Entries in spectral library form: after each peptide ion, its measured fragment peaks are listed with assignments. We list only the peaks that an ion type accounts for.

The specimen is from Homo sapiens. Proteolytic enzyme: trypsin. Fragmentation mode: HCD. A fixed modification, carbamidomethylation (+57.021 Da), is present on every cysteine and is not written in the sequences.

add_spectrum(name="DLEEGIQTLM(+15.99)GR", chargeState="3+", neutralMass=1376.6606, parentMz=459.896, msms={201.1243: (999, "a2"), 593.3160: (345, "y5"), 529.3156: (312, "y5-CH4SO"), 175.1197: (257, "y1"), 229.1191: (222, "b2"), 379.1777: (188, "y3"), 703.3610: (181, "y6-H2O"), 492.2635: (158, "y4"), 315.1781: (149, "y3-CH4SO"), 428.2643: (145, "y4-CH4SO"), 316.1154: (131, "EEG internal"), 721.3682: (126, "y6"), 232.1413: (112, "y2"), 352.1823: (52, "y6-H2O++"), 544.2273: (50, "b5"), 158.0929: (41, "y1-NH3"), 246.6346: (34, "y4++"), 358.1633: (33, "b3"), 298.1055: (33, "EEG-H2O internal")})
Match confidence: secure

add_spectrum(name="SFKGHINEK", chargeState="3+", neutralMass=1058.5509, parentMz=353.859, msms={207.1137: (999, "a2"), 129.1030: (609, "y1-H2O"), 697.3665: (339, "y6"), 120.0815: (335, "Imm-F"), 413.2339: (262, "y7++"), 390.1996: (245, "y3"), 503.2856: (195, "y4"), 147.1135: (182, "y1"), 557.2854: (176, "b5"), 258.1461: (145, "y2-H2O"), 130.0869: (144, "y1-NH3"), 195.0886: (123, "GH internal"), 404.7214: (105, "y7-NH3++"), 110.0719: (92, "Imm-H"), 529.2934: (88, "a5"), 679.3568: (84, "y6-H2O"), 373.1716: (84, "y3-NH3"), 308.1746: (83, "GHI internal"), 487.2671: (82, "y8++ 13C"), 349.1855: (81, "y6++"), 320.6749: (76, "y5++"), 323.1839: (76, "KGH internal"), 324.8483: (76, "y8+++"), 392.7108: (70, "b7++"), 486.7681: (67, "y8++"), 640.3420: (64, "y5"), 436.2674: (62, "KGHI internal"), 276.1565: (60, "y2"), 279.1453: (43, "b5++"), 235.1083: (29, "b2"), 357.1803: (27, "INE internal"), 422.2174: (26, "GHIN internal"), 226.0831: (24, "NE-H2O internal"), 348.1819: (23, "prec-NH3+++"), 244.0929: (21, "NE internal"), 186.1248: (20, "KG internal"), 167.0931: (20, "GH-CO internal"), 228.1348: (19, "IN internal"), 335.6887: (17, "b6++"), 252.1460: (17, "y4++"), 539.2746: (16, "b5-H2O"), 251.1508: (15, "HI internal"), 404.2263: (13, "y7-H2O++"), 216.0988: (12, "NE-CO internal")})
Match confidence: secure

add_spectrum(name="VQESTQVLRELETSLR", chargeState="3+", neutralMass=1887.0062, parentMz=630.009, msms={830.9475: (999, "y14++"), 175.1195: (664, "y1"), 766.4247: (470, "y13++"), 228.1345: (341, "b2"), 101.0715: (250, "Imm-Q"), 886.4630: (232, "y15-NH3++"), 102.0557: (218, "Imm-E"), 895.4774: (199, "y15++ 13C"), 476.2887: (164, "y4"), 672.3867: (157, "y11++"), 211.1076: (154, "b2-NH3"), 894.9749: (154, "y15++"), 821.9424: (142, "y14-H2O++"), 608.3527: (133, "y10++"), 722.9056: (126, "y12++"), 158.0928: (108, "y1-NH3"), 200.1393: (106, "a2"), 558.8217: (104, "y9++"), 112.0874: (81, "Imm-R-NH3"), 1198.6639: (39, "y10-NH3"), 358.2104: (39, "y3-NH3")})
Match confidence: secure